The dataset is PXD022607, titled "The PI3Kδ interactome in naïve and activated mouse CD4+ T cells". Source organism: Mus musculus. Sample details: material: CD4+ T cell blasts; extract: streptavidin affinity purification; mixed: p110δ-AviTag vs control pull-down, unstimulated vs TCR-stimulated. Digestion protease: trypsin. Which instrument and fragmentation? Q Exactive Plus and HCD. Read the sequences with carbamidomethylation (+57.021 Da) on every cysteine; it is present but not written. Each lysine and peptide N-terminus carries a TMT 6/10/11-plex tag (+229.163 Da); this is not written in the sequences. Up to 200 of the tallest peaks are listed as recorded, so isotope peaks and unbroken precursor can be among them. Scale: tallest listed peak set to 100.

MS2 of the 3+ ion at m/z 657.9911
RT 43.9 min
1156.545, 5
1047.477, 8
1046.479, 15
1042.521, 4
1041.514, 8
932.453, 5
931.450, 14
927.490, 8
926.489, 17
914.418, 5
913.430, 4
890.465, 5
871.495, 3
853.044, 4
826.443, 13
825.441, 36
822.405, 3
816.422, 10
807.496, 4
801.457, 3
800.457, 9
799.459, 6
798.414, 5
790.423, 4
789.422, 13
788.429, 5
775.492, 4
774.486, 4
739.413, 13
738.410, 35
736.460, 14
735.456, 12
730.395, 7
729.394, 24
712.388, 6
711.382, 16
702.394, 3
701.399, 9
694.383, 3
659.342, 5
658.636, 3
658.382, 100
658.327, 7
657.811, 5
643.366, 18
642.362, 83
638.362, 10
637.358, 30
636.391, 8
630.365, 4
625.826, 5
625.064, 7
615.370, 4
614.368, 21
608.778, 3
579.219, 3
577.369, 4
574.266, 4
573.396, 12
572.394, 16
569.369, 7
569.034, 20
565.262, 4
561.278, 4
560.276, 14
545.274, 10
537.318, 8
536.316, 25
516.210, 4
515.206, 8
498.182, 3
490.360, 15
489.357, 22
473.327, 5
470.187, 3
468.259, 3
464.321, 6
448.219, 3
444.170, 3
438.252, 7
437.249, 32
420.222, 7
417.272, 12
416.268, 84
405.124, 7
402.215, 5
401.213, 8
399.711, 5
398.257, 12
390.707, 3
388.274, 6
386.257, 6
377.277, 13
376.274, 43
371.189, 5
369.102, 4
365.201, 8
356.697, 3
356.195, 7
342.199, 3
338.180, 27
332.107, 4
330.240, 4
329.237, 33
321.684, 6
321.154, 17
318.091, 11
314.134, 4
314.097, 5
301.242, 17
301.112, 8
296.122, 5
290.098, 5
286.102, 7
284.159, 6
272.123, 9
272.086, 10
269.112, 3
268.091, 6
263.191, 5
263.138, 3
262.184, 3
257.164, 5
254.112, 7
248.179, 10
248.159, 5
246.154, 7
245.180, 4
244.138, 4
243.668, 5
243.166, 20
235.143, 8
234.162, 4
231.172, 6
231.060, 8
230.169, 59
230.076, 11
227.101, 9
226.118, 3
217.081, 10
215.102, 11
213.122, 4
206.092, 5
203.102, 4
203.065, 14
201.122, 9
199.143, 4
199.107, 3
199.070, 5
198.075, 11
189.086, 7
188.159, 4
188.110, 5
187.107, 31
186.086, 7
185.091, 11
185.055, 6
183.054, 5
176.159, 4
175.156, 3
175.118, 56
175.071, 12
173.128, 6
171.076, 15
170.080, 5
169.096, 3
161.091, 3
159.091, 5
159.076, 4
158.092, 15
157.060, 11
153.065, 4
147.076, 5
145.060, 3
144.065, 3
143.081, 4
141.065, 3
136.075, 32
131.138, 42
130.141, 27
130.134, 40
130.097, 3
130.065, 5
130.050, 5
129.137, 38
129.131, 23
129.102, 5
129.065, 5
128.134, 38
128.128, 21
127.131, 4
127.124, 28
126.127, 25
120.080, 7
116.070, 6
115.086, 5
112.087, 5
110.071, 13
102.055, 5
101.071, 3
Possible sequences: {"VSPESSDDTSTTVVYR": 0.99}
Elemental formula: C80[13C]4H135N20[15N]O33
Calculated mass: 1970.9636 Da
Mass error: -6.1 ppm
Cleavages seen: 14 of 15
Protein: Isoform 2 of Glutaminase kidney isoform, mitochondrial (Gls, D3Z7P3-2)
Protein positions: 580-595
Protein's organism: Mus musculus
Order taken from the database: P3-E4
Matched peaks: 102.055 E immonium, 112.087 R-NH3 immonium, 126.127 reporter ion, 127.124 reporter ion, 127.131 reporter ion, 128.128 reporter ion, 128.134 reporter ion, 129.131 reporter ion, 129.137 reporter ion, 130.134 reporter ion, 130.141 reporter ion, 131.138 reporter ion, 136.075 Y immonium, 147.076 int. SS-CO, 157.060 int. SS-H2O, 158.092 y1-NH3, 161.091 int. TS-CO, 171.076 int. TS-H2O, 173.128 int. TV-CO, 175.071 int. SS, 175.118 y1, 185.055 int. SD-H2O, 185.091 int. SP, 189.086 int. TS, 199.070 int. ES-H2O, 199.107 int. PE-CO, 199.143 int. VV, 201.122 int. TV, 203.065 int. SD, 203.102 int. TT, 217.081 int. ES, 227.101 int. PE, 230.169 whole tag, 231.060 int. DD, 231.172 whole tag iso1, 235.143 int. VY-CO, 263.138 int. VY, 272.086 int. SSD-H2O, 290.098 int. SSD, 296.122 int. SPE-H2O, 301.242 a1, 314.097 int. DDT-H2O, 314.134 int. SPE, 318.091 int. SDD, 321.154 y2-NH3, 329.237 b1, 330.240 b1 iso1, 332.107 int. DDT, 338.180 y2, 388.274 a2, 398.257 b2-H2O, 405.124 int. SSDD, 416.268 b2, 417.272 b2 iso1, 420.222 y3-NH3, 437.249 y3, 438.252 y3 iso1, 536.316 y4, 537.318 y4 iso1, 614.368 a4, 615.370 a4 iso1, 637.358 y5, 638.362 y5 iso1, 642.362 b4, 643.366 b4 iso1, 701.399 a5, 711.382 b5-H2O, 712.388 b5-H2O iso1, 729.394 b5, 730.395 b5 iso1, 738.410 y6, 739.413 y6 iso1, 788.429 a6, 798.414 b6-H2O, 816.422 b6, 825.441 y7, 826.443 y7 iso1, 926.489 y8, 927.490 y8 iso1, 931.450 b7, 932.453 b7 iso1, 1041.514 y9, 1042.521 y9 iso1, 1046.479 b8, 1047.477 b8 iso1, 1156.545 y10